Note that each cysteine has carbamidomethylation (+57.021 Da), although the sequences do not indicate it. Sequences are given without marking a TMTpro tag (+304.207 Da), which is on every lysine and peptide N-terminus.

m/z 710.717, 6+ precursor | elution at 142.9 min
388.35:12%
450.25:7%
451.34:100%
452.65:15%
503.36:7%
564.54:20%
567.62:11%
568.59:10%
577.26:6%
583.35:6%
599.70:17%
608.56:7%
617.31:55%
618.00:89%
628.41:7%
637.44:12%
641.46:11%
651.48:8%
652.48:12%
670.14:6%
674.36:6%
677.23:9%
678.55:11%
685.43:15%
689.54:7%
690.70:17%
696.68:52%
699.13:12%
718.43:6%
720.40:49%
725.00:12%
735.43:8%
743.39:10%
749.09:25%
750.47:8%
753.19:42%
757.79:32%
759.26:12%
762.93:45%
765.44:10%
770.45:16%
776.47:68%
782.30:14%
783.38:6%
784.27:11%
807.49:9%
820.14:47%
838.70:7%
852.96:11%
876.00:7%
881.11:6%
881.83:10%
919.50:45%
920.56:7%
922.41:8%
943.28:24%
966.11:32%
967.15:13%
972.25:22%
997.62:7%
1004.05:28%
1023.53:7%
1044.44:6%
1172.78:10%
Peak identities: 451.34 y1 +K, 564.54 y2 +L, 651.48 y3 +S, 617.31 y9^2+, 753.19 y12^2+ +ASL, 678.55 b3 +MIE, 807.49 b4 +E, 922.41 b5 +D, 1023.53 b6 +T, 1172.78 b15^2+
Suggested sequence: MIEEDTEEEEDKASVLGQLASLPGLDLSSLK
Conf.: high
Modified residues: only the fixed ones
Calculated monoisotopic mass: 4258.2600 Da
Share of listed intensity explained: 22%
Bond coverage: 10 of 30
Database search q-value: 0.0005
Neutral mass: 4258.258 Da

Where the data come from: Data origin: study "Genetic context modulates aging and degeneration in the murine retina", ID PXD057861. The sample material stems from Mus musculus. Experimental condition: material: retina; mixed conditions: nine mouse strains at 4, 12 and 18 months, both sexes, plus pooled carrier channel. Digest: trypsin. Note that the data were acquired on Orbitrap Eclipse with CID fragmentation. MS2 resolution: low (0.5 m/z tolerance).